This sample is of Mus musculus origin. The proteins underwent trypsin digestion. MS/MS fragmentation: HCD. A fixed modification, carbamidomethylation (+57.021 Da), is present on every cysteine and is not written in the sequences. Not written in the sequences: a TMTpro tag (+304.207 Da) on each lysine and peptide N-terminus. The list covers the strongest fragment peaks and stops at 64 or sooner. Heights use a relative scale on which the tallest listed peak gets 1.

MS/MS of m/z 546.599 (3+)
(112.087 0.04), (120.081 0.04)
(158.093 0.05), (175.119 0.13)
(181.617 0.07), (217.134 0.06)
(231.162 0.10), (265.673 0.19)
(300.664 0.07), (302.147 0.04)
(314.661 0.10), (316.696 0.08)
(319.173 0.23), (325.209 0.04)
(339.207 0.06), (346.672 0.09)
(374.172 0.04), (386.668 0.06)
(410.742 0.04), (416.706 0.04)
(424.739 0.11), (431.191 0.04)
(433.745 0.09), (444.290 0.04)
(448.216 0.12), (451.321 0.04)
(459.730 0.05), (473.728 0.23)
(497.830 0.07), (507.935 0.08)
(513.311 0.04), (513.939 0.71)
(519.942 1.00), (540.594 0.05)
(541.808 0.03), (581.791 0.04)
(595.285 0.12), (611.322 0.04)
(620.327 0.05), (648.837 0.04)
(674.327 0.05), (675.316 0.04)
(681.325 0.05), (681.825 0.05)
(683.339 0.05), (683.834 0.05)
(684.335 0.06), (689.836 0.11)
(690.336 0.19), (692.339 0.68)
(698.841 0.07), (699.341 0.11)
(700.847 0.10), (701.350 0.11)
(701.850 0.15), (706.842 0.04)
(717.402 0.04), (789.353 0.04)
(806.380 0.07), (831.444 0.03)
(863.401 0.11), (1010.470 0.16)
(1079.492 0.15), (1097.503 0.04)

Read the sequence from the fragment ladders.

Precursor neutral mass is 1636.775 Da (m/z 546.599, charge state 3+).

Start at 19.018 (water plus a proton) and follow the y series from the C-terminus:
y1 175.119: +156.101 = R
y3 319.173: +144.054 = a gap that could be G + S
y4 448.216: +129.043 = E
y5 595.285: +147.069 = F
y6 692.339: +97.054 = P
y7 806.380: +114.041 = N
y8 863.401: +57.021 = G
y9 1010.470: +147.069 = F
Remainder from the last y ion to MH+: 627.31 = a gap that could be C(+57.02) + Y, after taking off the terminal +304.21

Result: [627.31 Da]FGNPFE[144.054 Da]R, incomplete where a mass is shown.

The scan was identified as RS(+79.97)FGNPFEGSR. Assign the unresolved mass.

(+304.21)-RS(+79.97) accounts for the 627.31 gap (calc. 627.307).
GS accounts for the 144.054 gap (calc. 144.053).
The peptide's calculated mass is 1636.768 Da.

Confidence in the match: 99%
What each peak is: 112.09 [immonium R-NH3] | 120.08 [immonium F] | 158.09 [y1-NH3+] | 175.12 [y1+] | 231.16 [b1++] | 265.67 [b2-H3PO4++] | 302.15 [y3-NH3+] | 314.66 [b2++] | 319.17 [y3+] | 339.21 [b3-H3PO4++] | 346.67 [y6++] | 374.17 [int. PFE] | 416.71 [b4++] | 424.74 [b5-H3PO4++] | 431.19 [y4-NH3+] | 448.22 [y4+] | 473.73 [b5++] | 513.94 [p-H3PO4+++] | 540.59 [p-H2O+++] | 595.29 [y5+] | 611.32 [b8-H3PO4++] | 674.33 [y6-H2O+] | 675.32 [y6-NH3+] | 692.34 [y6+] | 789.35 [y7-NH3+] | 806.38 [y7+] | 863.40 [y8+] | 1010.47 [y9+] | 1079.49 [y10-H3PO4+]